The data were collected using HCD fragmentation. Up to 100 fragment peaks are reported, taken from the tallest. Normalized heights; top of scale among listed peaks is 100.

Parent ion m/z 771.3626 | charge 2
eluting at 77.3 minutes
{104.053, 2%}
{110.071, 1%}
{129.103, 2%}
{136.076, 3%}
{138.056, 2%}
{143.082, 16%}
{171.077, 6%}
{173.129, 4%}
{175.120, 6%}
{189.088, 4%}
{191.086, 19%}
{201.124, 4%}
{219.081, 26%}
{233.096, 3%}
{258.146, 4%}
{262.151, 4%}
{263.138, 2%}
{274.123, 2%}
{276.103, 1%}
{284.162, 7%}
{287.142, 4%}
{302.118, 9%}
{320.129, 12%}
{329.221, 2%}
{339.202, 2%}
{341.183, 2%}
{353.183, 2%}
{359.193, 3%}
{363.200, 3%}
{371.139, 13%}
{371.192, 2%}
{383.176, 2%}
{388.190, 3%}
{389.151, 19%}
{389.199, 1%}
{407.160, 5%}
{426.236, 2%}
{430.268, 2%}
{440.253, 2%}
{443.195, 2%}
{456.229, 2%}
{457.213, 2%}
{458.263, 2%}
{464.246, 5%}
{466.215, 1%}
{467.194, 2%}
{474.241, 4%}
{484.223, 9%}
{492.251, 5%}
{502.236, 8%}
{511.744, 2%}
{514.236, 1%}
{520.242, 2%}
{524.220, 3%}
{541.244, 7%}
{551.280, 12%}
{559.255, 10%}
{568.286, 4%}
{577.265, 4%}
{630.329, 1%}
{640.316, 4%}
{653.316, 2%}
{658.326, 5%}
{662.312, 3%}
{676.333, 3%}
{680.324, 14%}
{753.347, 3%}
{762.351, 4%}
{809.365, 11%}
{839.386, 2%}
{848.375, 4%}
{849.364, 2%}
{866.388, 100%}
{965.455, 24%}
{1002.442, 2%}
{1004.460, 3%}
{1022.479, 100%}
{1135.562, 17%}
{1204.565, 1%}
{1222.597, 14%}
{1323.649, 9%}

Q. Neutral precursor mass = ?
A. The m/z less the proton mass (1.00728), all multiplied by 2, is 1540.711 Da.

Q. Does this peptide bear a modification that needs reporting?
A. No reportable modification.

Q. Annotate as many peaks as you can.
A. 175.120 (y(1) +R); 262.151 (y(2) +S); 363.200 (y(3) +T); 464.246 (y(4) +T); 551.280 (y(5) +S); 680.324 (y(6) +E); 809.365 (y(7) +E); 866.388 (y(8) +G); 965.455 (y(9) +V); 1022.479 (y(10) +G); 511.744 (y(10)++); 1135.562 (y(11) +L); 568.286 (y(11)++); 1222.597 (y(12) +S); 1323.649 (y(13) +T); 219.081 (b(2) +SM); 320.129 (b(3) +T); 407.160 (b(4) +S); 520.242 (b(5) +L); 577.265 (b(6) +G); 676.333 (b(7) +V); 848.375 (y(8)-H2O); 849.364 (y(8)-NH3); 1004.460 (y(10)-H2O); 653.316 (y(13)-H2O++); 302.118 (b(3)-H2O); 389.151 (b(4)-H2O); 502.236 (b(5)-H2O); 559.255 (b(6)-H2O); 658.326 (b(7)-H2O); 191.086 (a(2)); 492.251 (a(5)); 762.351 (prec-H2O++); 171.077 (int TS-H2O); 173.129 (int SL-CO); 189.088 (int TS); 201.124 (int SL); 233.096 (int MT); 258.146 (int SLG); 359.193 (int TSLG); 104.053 (immonium M)

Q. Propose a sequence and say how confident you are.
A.
1. SMTSLGVGEESTTSR (99%)

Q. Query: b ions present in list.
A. b2, b3, b4, b5, b6 and b7.

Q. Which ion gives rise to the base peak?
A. m/z 866.388 represents y(8), namely the last 8 residues (GEESTTSR), charge 1+.